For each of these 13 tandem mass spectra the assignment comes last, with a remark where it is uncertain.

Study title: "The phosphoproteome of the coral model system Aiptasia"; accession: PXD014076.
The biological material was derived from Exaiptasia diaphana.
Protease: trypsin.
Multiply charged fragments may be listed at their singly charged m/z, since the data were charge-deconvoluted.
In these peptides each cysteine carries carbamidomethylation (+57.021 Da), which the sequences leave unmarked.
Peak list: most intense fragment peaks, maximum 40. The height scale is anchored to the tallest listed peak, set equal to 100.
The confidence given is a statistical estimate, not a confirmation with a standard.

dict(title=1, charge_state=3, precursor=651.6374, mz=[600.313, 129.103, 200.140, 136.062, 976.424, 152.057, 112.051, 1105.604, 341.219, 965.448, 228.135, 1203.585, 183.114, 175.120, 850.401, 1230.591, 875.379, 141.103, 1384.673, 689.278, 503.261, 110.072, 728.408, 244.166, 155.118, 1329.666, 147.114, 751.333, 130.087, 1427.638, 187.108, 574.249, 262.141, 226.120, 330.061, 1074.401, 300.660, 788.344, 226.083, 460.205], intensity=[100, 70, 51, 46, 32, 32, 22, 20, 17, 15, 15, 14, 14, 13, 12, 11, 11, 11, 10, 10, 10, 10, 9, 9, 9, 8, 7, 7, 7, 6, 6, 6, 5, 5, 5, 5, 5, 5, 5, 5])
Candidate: INDKS[Phospho]SEEELKPSGSPR 45% or INDKSS[Phospho]EEELKPSGSPR 40%
The peaks do not settle the modification site.
What each peak is for the leading candidate: 175.12 y1, 200.14 a2, 228.14 b2, 300.66 y6++, 503.26 y5, 600.31 y6, 728.41 y7, 1384.67 y13-H3PO4

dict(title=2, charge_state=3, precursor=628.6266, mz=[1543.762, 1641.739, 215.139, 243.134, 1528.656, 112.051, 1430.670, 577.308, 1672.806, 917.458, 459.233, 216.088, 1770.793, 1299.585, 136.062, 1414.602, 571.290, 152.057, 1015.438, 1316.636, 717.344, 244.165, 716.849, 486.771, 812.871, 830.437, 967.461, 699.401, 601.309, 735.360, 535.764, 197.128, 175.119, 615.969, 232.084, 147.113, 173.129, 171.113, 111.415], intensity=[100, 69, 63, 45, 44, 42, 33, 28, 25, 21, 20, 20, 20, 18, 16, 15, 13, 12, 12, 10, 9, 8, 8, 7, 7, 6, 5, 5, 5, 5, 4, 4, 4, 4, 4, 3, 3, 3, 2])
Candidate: LELNDNDGRLS[Phospho]PGFTR 99%
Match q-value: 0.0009
What each peak is: 175.12 y1, 215.14 a2, 243.13 b2, 486.77 y9-H3PO4++, 535.76 y9++, 577.31 y5, 601.31 y11-H3PO4++, 1299.59 y11, 1316.64 y12-H3PO4, 1414.60 y12, 1430.67 y13-H3PO4, 1528.66 y13, 1543.76 y14-H3PO4, 1641.74 y14, 1672.81 y15-H3PO4, 1770.79 y15

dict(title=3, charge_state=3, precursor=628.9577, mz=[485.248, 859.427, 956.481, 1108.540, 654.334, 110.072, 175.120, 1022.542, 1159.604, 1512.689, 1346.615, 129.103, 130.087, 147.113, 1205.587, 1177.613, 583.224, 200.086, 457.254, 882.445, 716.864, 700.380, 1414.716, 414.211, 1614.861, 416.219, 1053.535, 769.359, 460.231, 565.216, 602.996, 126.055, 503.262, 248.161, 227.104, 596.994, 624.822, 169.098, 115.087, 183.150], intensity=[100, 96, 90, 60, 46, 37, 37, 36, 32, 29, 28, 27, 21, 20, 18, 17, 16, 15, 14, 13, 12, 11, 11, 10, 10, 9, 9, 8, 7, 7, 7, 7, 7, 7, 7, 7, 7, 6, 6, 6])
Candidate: RS[Phospho]TSAPPPELDHNLDR 45% or RSTS[Phospho]APPPELDHNLDR 30% or RST[Phospho]SAPPPELDHNLDR 20%
The peaks do not settle the modification site.
What each peak is for the leading candidate: 110.07 Imm-H, 175.12 y1, 414.21 b4-H3PO4, 485.25 b5-H3PO4, 565.22 b5-H2O, 583.22 b5, 654.33 y5, 769.36 y6, 882.45 y7, 1108.54 y9, 1205.59 y10

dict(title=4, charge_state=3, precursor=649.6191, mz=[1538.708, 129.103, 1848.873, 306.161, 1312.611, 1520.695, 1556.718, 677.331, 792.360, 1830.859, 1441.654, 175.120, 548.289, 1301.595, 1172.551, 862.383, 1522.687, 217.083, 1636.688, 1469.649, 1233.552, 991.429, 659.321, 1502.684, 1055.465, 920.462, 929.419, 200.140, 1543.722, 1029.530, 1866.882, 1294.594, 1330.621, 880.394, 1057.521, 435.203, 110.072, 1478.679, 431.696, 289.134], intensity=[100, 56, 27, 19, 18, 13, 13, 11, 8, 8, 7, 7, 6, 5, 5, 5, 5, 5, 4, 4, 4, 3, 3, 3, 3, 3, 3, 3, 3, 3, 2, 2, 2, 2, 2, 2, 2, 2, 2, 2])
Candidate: [Gln->pyro-Glu]-QAKPETRGS[Phospho]HDEIEMR 80% or [Gln->pyro-Glu]-QAKPET[Phospho]RGSHDEIEMR 15%
The peaks do not settle the modification site.
Protein: PLAT domain-containing protein (A0A913YSR0)
What each peak is for the leading candidate: 110.07 Imm-H, 175.12 y1, 200.14 internal AK, 289.13 y2-NH3, 306.16 y2, 435.20 y3, 548.29 y4, 659.32 y5-H2O, 677.33 y5, 792.36 y6, 920.46 b9-H3PO4, 929.42 y7, 1055.47 y9-H3PO4, 1057.52 b10-H3PO4, 1172.55 b11-H3PO4, 1301.60 b12-H3PO4, 1312.61 y11-H3PO4, 1441.65 y12-H3PO4, 1538.71 y13-H3PO4, 1543.72 b14-H3PO4, 1636.69 y13

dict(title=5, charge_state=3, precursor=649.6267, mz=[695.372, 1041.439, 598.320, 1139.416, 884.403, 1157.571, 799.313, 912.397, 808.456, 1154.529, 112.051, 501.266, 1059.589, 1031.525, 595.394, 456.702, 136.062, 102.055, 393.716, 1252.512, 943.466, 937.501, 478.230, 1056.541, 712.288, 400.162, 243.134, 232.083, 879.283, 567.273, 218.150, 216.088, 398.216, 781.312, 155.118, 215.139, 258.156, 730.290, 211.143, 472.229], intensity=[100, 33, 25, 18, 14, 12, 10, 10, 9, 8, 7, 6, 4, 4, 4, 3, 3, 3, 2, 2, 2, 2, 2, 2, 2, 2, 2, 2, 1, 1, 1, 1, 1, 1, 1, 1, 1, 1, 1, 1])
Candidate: RTS[Phospho]AS[Phospho]FSIELPPPGEAK 50% or RTS[Phospho]ASFS[Phospho]IELPPPGEAK 35% or RTSAS[Phospho]FS[Phospho]IELPPPGEAK 5%
The peaks do not settle the modification site.
Protein: G-protein coupled receptors family 1 profile domain-containing protein (A0A913X7H3)
What each peak is for the leading candidate: 102.06 Imm-E, 211.14 internal LP, 215.14 internal IE-CO, 218.15 y2, 243.13 internal IE, 258.16 b2, 398.22 b4-H3PO4, 400.16 b7-H3PO4++, 456.70 b8-H3PO4++, 478.23 internal PPPGE, 501.27 y5, 598.32 y6, 695.37 y7, 712.29 b6-H3PO4, 799.31 b7-H3PO4, 808.46 y8, 879.28 b7-H2O, 912.40 b8-H3PO4, 937.50 y9, 1041.44 b9-H3PO4, 1139.42 b9, 1154.53 b10-H3PO4, 1252.51 b10

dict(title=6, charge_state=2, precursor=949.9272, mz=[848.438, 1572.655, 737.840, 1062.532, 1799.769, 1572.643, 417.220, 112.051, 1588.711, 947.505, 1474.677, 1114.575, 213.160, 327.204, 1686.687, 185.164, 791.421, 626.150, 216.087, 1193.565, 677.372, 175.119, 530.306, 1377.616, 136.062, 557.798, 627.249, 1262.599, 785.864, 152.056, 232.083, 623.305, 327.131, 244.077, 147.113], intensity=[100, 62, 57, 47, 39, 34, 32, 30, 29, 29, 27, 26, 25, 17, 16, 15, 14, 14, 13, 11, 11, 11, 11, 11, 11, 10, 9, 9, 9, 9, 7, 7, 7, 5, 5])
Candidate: VINPDS[Phospho]MDVGNFINQR 99%
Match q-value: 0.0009
Protein: Uncharacterized protein (A0A913X787)
What each peak is: 175.12 y1, 185.16 a2, 213.16 b2, 327.13 internal NPD, 327.20 b3, 417.22 y3, 530.31 y4, 626.15 internal PDS[Phospho]MD, 677.37 y5, 737.84 y13-H3PO4++, 791.42 y6, 848.44 y7, 947.51 y8, 1062.53 y9, 1193.57 y10, 1262.60 y11-H3PO4, 1377.62 y12-H3PO4, 1474.68 y13-H3PO4, 1572.66 y13, 1588.71 y14-H3PO4, 1686.69 y14, 1799.77 y15

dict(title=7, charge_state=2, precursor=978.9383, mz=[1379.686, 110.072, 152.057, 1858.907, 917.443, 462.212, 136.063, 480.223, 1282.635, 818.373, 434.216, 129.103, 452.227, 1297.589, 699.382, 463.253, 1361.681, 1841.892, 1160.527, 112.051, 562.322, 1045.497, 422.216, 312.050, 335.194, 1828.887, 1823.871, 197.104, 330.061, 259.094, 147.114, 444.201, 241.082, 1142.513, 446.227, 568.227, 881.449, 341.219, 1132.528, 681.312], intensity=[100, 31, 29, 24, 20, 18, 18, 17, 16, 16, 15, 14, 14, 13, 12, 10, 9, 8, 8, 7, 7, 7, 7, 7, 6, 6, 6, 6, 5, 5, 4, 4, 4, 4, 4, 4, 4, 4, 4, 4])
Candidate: SSVS[Phospho]HPPDEEIHVQSTK 40% or S[Phospho]SVSHPPDEEIHVQSTK 30% or SS[Phospho]VSHPPDEEIHVQSTK 15%
The peaks do not settle the modification site.
Protein: Tight junction protein ZO-1-like (A0A913X555)
What each peak is for the leading candidate: 110.07 Imm-H, 129.10 y1-H2O, 147.11 y1, 241.08 internal EE-H2O, 259.09 internal EE, 335.19 y3, 446.23 y4-NH3, 452.23 internal HVQS, 463.25 y4, 480.22 b5-H3PO4, 562.32 y5, 568.23 internal PPDEE, 681.31 internal PPDEEI, 699.38 y6, 1160.53 b11-H3PO4, 1282.64 y11, 1297.59 b12-H3PO4, 1361.68 y12-H2O, 1379.69 y12

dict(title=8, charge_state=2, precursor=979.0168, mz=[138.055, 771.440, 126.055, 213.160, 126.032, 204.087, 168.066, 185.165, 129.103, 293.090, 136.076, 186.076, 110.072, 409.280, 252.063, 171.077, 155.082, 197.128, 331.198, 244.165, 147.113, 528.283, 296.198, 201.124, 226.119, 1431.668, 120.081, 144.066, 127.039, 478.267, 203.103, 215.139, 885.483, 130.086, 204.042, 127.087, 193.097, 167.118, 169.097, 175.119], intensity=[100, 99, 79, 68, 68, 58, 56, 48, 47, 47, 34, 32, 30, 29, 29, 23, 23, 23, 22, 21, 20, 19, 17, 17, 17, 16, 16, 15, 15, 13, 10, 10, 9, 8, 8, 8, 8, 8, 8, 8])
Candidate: VIITVTDTNDNPPVFSPK 90%
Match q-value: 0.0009
Protein: Uncharacterized protein (A0A913X787)
What each peak is: 120.08 Imm-F, 129.10 y1-H2O, 130.09 y1-NH3, 147.11 y1, 185.17 a2, 213.16 b2, 244.17 y2, 331.20 y3, 409.28 b4-H2O, 478.27 y4, 528.28 internal PPVFS, 771.44 y7, 885.48 y8, 1431.67 y13

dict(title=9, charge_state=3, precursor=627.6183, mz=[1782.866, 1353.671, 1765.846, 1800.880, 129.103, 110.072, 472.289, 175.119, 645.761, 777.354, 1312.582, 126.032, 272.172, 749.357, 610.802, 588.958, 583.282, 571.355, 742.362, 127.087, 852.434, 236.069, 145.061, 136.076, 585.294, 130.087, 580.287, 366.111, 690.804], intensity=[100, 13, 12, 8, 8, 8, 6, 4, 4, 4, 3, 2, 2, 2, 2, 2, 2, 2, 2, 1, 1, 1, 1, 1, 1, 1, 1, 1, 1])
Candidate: GSREPSYHGS[Phospho]RDSLPR 80% or GSREPSYHGSRDS[Phospho]LPR 5%
The peaks do not settle the modification site.
Protein: G-protein coupled receptors family 1 profile domain-containing protein (A0A913X7H3)
What each peak is for the leading candidate: 110.07 Imm-H, 136.08 Imm-Y, 145.06 b2, 175.12 y1, 272.17 y2, 472.29 y4, 585.29 y10-H3PO4++, 749.36 a7, 777.35 b7, 1353.67 y12-H3PO4

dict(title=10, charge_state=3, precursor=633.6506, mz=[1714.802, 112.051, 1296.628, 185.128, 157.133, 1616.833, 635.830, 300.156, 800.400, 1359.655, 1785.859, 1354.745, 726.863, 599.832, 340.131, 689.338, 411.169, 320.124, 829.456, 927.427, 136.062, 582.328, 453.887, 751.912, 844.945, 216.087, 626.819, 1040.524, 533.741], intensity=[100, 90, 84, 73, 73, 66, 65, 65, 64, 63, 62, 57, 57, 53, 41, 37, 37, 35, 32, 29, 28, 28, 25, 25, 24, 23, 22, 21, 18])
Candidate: LADFGVAGQLTDT[Phospho]LNKR 60% or LADFGVAGQLT[Phospho]DTLNKR 25%
The peaks do not settle the modification site.
Protein: non-specific serine/threonine protein kinase (A0A913WWV0)
What each peak is for the leading candidate: 157.13 a2, 185.13 b2, 300.16 b3, 320.12 internal DFG, 599.83 y11-H3PO4++, 726.86 y13++, 800.40 y14++, 829.46 y7-H3PO4, 927.43 y7, 1296.63 y11, 1354.75 y13-H3PO4, 1616.83 y15-H3PO4, 1714.80 y15, 1785.86 y16

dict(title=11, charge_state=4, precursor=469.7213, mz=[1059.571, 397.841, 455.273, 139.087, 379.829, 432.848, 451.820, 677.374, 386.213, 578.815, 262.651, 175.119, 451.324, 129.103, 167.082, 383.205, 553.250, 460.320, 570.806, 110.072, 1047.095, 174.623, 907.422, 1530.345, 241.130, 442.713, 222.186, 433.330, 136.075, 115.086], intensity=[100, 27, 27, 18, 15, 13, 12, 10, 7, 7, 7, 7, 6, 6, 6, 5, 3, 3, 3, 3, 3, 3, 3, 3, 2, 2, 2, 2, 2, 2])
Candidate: TRS[Phospho]KS[Phospho]PPERPPPPNR 85% or T[Phospho]RSKS[Phospho]PPERPPPPNR 15%
The peaks do not settle the modification site.
Protein: SH2 domain-containing protein (A0A913WW29)
What each peak is for the leading candidate: 175.12 y1, 241.13 b2-NH3, 383.21 internal PER, 386.21 y3, 455.27 b4-H3PO4, 553.25 b4, 578.82 y10++, 677.37 y6, 1059.57 y9

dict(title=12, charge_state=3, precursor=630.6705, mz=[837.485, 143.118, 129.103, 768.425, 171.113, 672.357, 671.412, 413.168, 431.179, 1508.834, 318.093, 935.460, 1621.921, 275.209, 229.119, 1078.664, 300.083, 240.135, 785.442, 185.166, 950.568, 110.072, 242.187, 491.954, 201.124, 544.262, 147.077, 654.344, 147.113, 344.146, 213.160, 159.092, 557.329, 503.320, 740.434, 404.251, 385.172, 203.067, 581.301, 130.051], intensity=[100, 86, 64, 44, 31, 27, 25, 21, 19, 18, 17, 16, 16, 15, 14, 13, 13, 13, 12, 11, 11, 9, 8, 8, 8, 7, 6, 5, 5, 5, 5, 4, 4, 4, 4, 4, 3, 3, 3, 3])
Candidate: AVIDDSIKIPS[Phospho]PAVEKK 99%
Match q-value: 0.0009
Protein: Uncharacterized protein (A0A913WV93)
What each peak is: 129.10 y1-H2O, 143.12 a2, 147.11 y1, 171.11 b2, 185.17 internal VI-CO, 201.12 internal SI, 203.07 internal DS, 213.16 internal VI, 229.12 internal ID, 242.19 internal IK, 275.21 y2, 300.08 internal DDS-H2O, 318.09 internal DDS, 344.15 internal IDD, 404.25 y3, 431.18 internal IDDS, 503.32 y4, 557.33 y5-NH3, 671.41 y6, 740.43 y7-H3PO4, 837.49 y8-H3PO4, 935.46 y8, 950.57 y9-H3PO4, 1078.66 y10-H3PO4, 1508.83 y14-H3PO4, 1621.92 y15-H3PO4

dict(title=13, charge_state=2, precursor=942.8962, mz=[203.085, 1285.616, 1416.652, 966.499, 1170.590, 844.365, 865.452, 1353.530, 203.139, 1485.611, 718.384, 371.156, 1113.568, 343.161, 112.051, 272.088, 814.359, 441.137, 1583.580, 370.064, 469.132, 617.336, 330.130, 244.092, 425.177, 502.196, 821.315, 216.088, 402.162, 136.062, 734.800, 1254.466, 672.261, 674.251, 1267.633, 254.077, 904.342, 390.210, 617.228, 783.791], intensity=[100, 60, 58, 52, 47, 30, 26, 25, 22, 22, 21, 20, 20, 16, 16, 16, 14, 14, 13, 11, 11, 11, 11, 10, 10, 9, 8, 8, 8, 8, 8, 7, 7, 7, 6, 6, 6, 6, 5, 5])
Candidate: S[Phospho]SDVMDGFTFTNLNTR 50% or SS[Phospho]DVMDGFTFTNLNTR 50%
The peaks do not settle the modification site.
Protein: Ras GTPase-activating protein 1-like (A0A913XIF7)
What each peak is for the leading candidate: 272.09 b3-H3PO4, 370.06 b3, 371.16 b4-H3PO4, 390.21 y3, 441.14 a4, 469.13 b4, 502.20 b5-H3PO4, 617.23 b6-H3PO4, 617.34 y5, 674.25 b7-H3PO4, 718.38 y6, 821.32 b8-H3PO4, 865.45 y7, 966.50 y8, 1113.57 y9, 1170.59 y10, 1285.62 y11, 1416.65 y12